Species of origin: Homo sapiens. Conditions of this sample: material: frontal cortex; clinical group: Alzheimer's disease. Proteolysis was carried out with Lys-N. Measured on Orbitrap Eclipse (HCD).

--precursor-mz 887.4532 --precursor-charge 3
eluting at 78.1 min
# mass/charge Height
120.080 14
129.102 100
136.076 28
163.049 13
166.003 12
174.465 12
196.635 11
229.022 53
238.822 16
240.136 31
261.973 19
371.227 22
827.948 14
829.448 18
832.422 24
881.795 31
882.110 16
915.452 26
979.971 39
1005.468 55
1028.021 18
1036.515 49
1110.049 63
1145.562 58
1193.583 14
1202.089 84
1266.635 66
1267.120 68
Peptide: KELAFLEAARQQAAQPLGERDGDF, probability 0.90
Modifications: none
Calculated mass: 2659.3354 Da
Intensity explained: 45%
Bond coverage: 7 of 23
Source protein: Ethanolamine-phosphate cytidylyltransferase (PCYT2, Q99447)
Position in protein: 366-389
Order not shown by the fragments: E2-L3, A8-Q15, P16-F24
Fragment annotation:
120.080	imm. F
240.136	b2-H2O
371.227	b3
915.452	y17++
979.971	y18++
1005.468	y9
1036.515	y19++
1110.049	y20++
1145.562	y21++
1193.583	y22-NH3++
1266.635	y23++